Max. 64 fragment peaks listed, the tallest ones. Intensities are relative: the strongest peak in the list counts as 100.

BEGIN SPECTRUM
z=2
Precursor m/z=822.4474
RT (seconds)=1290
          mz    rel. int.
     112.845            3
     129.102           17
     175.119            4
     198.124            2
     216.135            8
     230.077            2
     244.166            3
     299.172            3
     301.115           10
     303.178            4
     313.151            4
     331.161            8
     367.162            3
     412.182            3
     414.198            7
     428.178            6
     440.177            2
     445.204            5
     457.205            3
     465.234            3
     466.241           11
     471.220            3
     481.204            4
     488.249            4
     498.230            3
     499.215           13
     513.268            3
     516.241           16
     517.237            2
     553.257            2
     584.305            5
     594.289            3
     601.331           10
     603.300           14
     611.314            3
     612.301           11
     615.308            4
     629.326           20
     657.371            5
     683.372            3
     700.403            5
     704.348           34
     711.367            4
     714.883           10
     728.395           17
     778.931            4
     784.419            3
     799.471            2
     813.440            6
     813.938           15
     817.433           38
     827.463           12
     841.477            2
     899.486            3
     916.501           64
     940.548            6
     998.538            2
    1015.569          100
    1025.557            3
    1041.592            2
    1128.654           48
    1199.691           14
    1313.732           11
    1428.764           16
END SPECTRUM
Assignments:
y1: 175.12
y2: 303.18
y3: 466.24
y4: 603.30
y5: 704.35
y6: 817.43
y7: 916.50
y8: 1015.57
y9: 1128.65
y10: 1199.69
y11: 1313.73
y11++: 657.37
y12: 1428.76
y12++: 714.88
y13++: 778.93
b2: 216.14
b3: 331.16
b4: 445.20
b5: 516.24
b6: 629.33
b7: 728.40
b8: 827.46
b9: 940.55
b10: 1041.59
y8-NH3: 998.54
b2-H2O: 198.12
b3-H2O: 313.15
b4-NH3: 428.18
b5-H2O: 498.23
b5-NH3: 499.22
b6-H2O: 611.31
b6-NH3: 612.30
b7-NH3: 711.37
a5: 488.25
a6: 601.33
a7: 700.40
a8: 799.47
p-H2O++: 813.44
p-NH3++: 813.94
int(DN): 230.08
int(NAI): 299.17
int(DNA): 301.12
int(DNAI): 414.20
Interpretation: SKDNAIVVITHYQR (99%)
Mods: none
Chemical formula: C72H118N22O22
Cleavages seen: 13 of 13
Source protein: FeS assembly ATPase SufC (Celly_1514, F0R9K6)
Taxon: Cellulophaga lytica
Precursor neutral mass: 1642.880 Da

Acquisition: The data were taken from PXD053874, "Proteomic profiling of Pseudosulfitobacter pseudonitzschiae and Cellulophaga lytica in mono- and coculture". Species listed for the study: Cellulophaga lytica and Pseudosulfitobacter pseudonitzschiae. Experimental condition: material: cells from agar colonies; medium: RMAR agar (1.2% agar). Protease: trypsin. Recorded with HCD fragmentation (instrument: Orbitrap Exploris 480).